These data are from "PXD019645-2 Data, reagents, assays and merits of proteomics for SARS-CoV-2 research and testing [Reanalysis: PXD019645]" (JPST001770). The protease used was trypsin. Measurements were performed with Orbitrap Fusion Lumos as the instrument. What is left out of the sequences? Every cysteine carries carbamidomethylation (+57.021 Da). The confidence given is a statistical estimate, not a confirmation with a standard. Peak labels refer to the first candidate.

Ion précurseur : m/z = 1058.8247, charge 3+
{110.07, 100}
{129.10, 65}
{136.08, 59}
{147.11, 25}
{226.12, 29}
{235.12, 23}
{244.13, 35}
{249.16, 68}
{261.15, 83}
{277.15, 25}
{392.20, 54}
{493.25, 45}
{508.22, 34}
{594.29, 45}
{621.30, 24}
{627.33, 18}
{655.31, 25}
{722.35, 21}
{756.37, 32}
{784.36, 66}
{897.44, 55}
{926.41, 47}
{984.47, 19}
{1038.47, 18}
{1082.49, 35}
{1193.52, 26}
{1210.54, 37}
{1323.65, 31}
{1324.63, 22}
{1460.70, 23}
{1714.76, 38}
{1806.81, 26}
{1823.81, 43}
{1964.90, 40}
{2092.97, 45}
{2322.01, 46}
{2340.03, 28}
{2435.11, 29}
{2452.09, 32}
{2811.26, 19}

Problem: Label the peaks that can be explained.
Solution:
- 147.11: y1 +K
- 261.15: y2 +N
- 392.20: y3 +M
- 493.25: y4 +T
- 594.29: y5 +T
- 722.35: y6 +Q
- 1082.49: y9 +CSL
- 1210.54: y10 +Q
- 1323.65: y11 +L
- 1460.70: y12 +H
- 2811.26: y25
- 277.15: b2 +YI
- 655.31: b6
- 784.36: b7 +E
- 897.44: b8 +L
- 984.47: b9 +S
- 1714.76: b16
- 926.41: b17^2 +H
- 1964.90: b18 +L
- 2092.97: b19 +Q
- 2340.03: b21 +CS
- 129.10: y1-H2O
- 244.13: y2-NH3
- 1193.52: y10-NH3
- 1038.47: b19-NH3^2
- 2322.01: b21-H2O
- 2435.11: b22-H2O
- 249.16: a2
- 756.37: a7
- 235.12: internal PH
- 110.07: imm. H
- 136.08: imm. Y

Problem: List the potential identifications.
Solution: {"YISGPHELSTSQNDNAHLQCSLQTTMNK": "99%"}

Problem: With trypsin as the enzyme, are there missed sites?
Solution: None present.

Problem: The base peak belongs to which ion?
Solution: Identity of m/z 110.07: imm. H - the immonium ion of histidine.

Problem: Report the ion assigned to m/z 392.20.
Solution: The peak at m/z 392.20 is assigned to y3, which represents the last 3 residues (MNK), charge 1+.